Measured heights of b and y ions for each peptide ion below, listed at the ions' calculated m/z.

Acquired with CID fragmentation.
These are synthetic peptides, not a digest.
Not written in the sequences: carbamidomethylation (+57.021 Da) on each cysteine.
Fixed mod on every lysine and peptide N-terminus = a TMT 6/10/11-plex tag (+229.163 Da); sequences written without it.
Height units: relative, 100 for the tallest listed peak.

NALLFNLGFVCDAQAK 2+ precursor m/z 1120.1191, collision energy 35
344.213:22 b1
376.276:37 y1
415.250:39 b2
447.313:17 y2
528.334:75 b3
575.371:10 y3
584.305:5 y8 2+
641.418:95 b4
646.409:100 y4
669.358:4 y10 2+
726.379:4 y11 2+
761.435:21 y5
788.487:55 b5
799.914:4 y12 2+
856.456:6 y13 2+
902.530:69 b6
912.998:11 y14 2+
921.466:64 y6
948.516:1 y15 2+
1015.614:76 b7
1020.535:41 y7
1072.635:50 b8
1167.603:19 y8
1219.704:21 b9
1224.624:82 y9
1318.772:28 b10
1337.708:22 y10
1451.751:28 y11
1478.803:3 b11
1593.830:16 b12
1598.820:27 y12
1664.867:2 b13
1711.904:10 y13
1792.925:3 b14
1824.988:4 y14
1863.963:3 b15
1896.025:2 y15

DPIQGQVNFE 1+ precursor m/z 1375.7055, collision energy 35
442.250:3 b2
555.334:21 b3
683.393:52 b4
693.320:2 y6
740.414:18 b5
821.379:7 y7
868.473:100 b6
967.541:84 b7
1031.516:57 y9
1081.584:81 b8
1228.652:90 b9

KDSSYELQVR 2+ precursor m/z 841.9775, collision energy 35
274.187:1 y2
402.246:3 y3
515.330:55 y4
520.295:2 b5 2+
584.816:22 b6 2+
587.428:16 b1
641.358:21 b7 2+
644.373:4 y5
702.455:98 b2
705.387:77 b8 2+
754.922:38 b9 2+
789.487:6 b3
807.436:9 y6
876.519:6 b4
894.468:7 y7
981.500:100 y8
1039.582:7 b5
1096.527:26 y9
1168.625:46 b6
1281.709:11 b7
1409.768:15 b8
1508.836:29 b9

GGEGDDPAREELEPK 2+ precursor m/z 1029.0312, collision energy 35
376.276:2 y1
473.256:25 b3
645.304:22 b5
649.369:39 y9 2+
706.883:6 y10 2+
715.455:4 y4
760.331:87 b6
792.871:8 b13 2+
844.498:3 y5
885.939:1 y14 2+
973.540:3 y6
1084.522:2 b9
1129.641:1 y7
1213.565:3 b10
1297.731:100 y9
1342.607:4 b11
1412.758:16 y10
1455.691:2 b12
1584.807:18 y12

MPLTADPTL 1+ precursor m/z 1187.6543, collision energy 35
361.211:3 b1
458.263:1 b2
571.348:3 b3
672.395:4 b4
743.432:6 b5
827.451:12 y8
858.459:100 b6
955.512:1 b7
1056.560:14 b8

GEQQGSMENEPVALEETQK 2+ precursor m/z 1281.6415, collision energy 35
376.276:6 y1
416.234:7 b2
504.334:8 y2
544.293:10 b3
605.382:18 y3
672.351:16 b4
729.373:9 b5
734.425:19 y4
816.405:16 b6
863.467:26 y5
947.445:16 b7
976.551:27 y6
1047.588:46 y7
1076.488:33 b8
1146.657:5 y8
1190.531:30 b9
1243.710:100 y9
1319.573:75 b10
1372.752:14 y10
1416.626:5 b11
1486.795:21 y11
1515.695:27 b12
1586.732:20 b13
1615.838:14 y12
1699.816:14 b14
1746.878:8 y13
1828.859:12 b15
1833.910:5 y14
1890.932:11 y15
1957.901:12 b16

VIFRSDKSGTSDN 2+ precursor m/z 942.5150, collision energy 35
442.323:1 b2
652.908:3 b7 2+
696.424:2 b8 2+
745.492:2 b4
775.459:2 b10 2+
818.975:2 b11 2+
832.524:1 b5
876.488:100 b12 2+
947.551:13 b6

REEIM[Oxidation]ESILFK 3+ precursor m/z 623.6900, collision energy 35
322.682:12 b3 2+
376.276:38 y1
517.263:25 b6 2+
523.344:100 y2
560.779:31 b7 2+
636.428:69 y3
673.863:75 b9 2+
747.397:12 b10 2+
749.512:12 y4
757.441:6 b4
836.544:19 y5

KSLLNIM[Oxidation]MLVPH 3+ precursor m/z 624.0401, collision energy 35
253.130:33 y2
352.198:2 y3
394.276:2 b3 2+
450.818:3 b4 2+
507.839:7 b5 2+
564.381:7 b6 2+
596.323:3 y5
637.899:15 b7 2+
703.419:48 b8 2+
759.961:62 b9 2+
809.495:100 b10 2+
856.442:3 y7
858.022:7 b11 2+

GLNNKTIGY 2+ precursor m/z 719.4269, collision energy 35
287.192:5 b1
400.276:7 b2
493.313:21 b5 2+
514.319:8 b3
519.793:2 y7 2+
543.837:80 b6 2+
600.379:100 b7 2+
628.362:87 b4
810.492:8 y5
924.535:7 y6
985.620:3 b5
1038.578:12 y7
1086.667:1 b6
1151.662:3 y8